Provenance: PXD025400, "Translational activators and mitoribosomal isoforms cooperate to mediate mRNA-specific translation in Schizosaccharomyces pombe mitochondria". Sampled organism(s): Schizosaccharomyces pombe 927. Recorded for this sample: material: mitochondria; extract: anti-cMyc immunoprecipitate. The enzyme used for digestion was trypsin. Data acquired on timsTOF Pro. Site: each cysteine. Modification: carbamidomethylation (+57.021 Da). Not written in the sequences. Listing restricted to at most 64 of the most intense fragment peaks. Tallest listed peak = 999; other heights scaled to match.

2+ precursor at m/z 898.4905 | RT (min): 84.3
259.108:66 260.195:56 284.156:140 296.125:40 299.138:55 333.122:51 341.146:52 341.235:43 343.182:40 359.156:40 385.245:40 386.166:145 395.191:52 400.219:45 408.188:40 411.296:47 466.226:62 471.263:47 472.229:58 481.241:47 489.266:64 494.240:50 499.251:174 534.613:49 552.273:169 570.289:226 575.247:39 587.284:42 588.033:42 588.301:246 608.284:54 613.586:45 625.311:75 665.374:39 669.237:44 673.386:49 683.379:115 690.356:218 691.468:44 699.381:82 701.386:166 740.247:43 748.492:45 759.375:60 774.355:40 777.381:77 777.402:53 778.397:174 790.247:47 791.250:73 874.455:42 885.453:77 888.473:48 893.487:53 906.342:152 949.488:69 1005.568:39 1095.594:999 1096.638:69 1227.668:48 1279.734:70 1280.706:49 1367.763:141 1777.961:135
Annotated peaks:
y2	260.195
b3-H2O	299.138
int. SIAI	385.245
b4-H2O	386.166
int. QSIA	400.219
b5-H2O	499.251
b6-H2O	570.289
b6	588.301
int. PLWNN	625.311
a7	673.386
b7-H2O	683.379
y6	699.381
b7	701.386
y7	885.453
y9	1095.594
y11	1279.734
Candidate sequences:
* TSQSIAIPLWNNPNLK | very likely, 90%
PTMs: none
Elemental formula: C81H130N22O24
Calculated mass: 1794.9628 Da
Precursor mass error: +2.0 ppm
Explained intensity: 45%
Backbone bonds with an ion: 6 of 15
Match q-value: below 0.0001
Protein match: Putative ribosome biogenesis protein C8F11.04 (SPAC8F11.04, Q9UT32)
Location: 243-258
Taxon: Schizosaccharomyces pombe
Observed mass: 1794.966 Da